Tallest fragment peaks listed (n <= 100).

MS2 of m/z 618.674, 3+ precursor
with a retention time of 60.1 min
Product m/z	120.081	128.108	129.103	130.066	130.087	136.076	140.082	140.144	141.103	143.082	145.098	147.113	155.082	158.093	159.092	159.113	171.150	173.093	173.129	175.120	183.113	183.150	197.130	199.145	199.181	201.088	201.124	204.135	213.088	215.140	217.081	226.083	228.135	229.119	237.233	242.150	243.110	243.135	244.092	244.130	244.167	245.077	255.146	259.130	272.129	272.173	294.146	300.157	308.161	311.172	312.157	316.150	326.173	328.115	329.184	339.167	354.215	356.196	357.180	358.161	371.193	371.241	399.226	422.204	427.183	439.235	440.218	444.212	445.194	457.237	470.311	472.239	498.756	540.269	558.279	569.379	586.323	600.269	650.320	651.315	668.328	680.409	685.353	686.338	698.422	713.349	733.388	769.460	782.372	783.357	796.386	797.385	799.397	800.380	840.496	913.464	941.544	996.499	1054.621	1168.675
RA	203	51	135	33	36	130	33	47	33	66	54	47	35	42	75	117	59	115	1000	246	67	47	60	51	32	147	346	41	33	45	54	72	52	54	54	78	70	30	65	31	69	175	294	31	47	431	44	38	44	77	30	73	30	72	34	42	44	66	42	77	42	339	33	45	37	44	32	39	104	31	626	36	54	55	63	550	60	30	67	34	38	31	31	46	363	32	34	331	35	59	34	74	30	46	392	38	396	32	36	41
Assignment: TVN(deam)ELQNLTAAEVVVPR (confident)
Backbone bonds with an ion: 15 of 16
Protein's organism: Homo sapiens
Order not fixed by the main ion series: T1-V2
Marked peaks: internal AA (143.082) | internal TA-CO (145.098) | internal TA-H2O (155.082) | y1-NH3 (158.093) | internal VV-CO (171.150) | internal TA (173.093) | a2 (173.129) | y1 (175.120) | b2-H2O (183.113) | internal VP (197.130) | internal VV (199.145) | internal AE (201.088) | b2 (201.124) | internal LT (215.140) | internal N(deam)E-CO (217.081) | internal NL (228.135) | internal EV (229.119) | internal LQ (242.150) | internal QN (243.110) | internal EL (243.135) | internal TAA (244.130) | internal N(deam)E (245.077) | y2-NH3 (255.146) | y2 (272.173) | internal AEV (300.157) | internal NLT-H2O (311.172) | b3 (316.150) | internal NLT (329.184) | y3-NH3 (354.215) | internal LQN (356.196) | internal N(deam)EL (358.161) | internal ELQ (371.193) | y3 (371.241) | internal AEVV (399.226) | b4-H2O (427.183) | b4 (445.194) | y4 (470.311) | b5-H2O (540.269) | b5 (558.279) | y5 (569.379) | b6-H2O (668.328) | y6-H2O (680.409) | b6 (686.338) | y6 (698.422) | y7 (769.460) | b7-H2O (782.372) | b7-NH3 (783.357) | b7 (800.380) | y8 (840.496) | b8 (913.464) | y9 (941.544) | b9-H2O (996.499) | y10 (1054.621) | y11 (1168.675)

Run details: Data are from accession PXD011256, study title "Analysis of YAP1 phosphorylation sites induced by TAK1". The sample material stems from Homo sapiens. Experimental condition: strain: HEK293T; material: cells; genotype: Flag-YAP with HA-TAK1 overexpression; extract: anti-Flag immunoprecipitate (YAP). Cleaved with trypsin. How were the spectra acquired? On LTQ Orbitrap Elite, using HCD.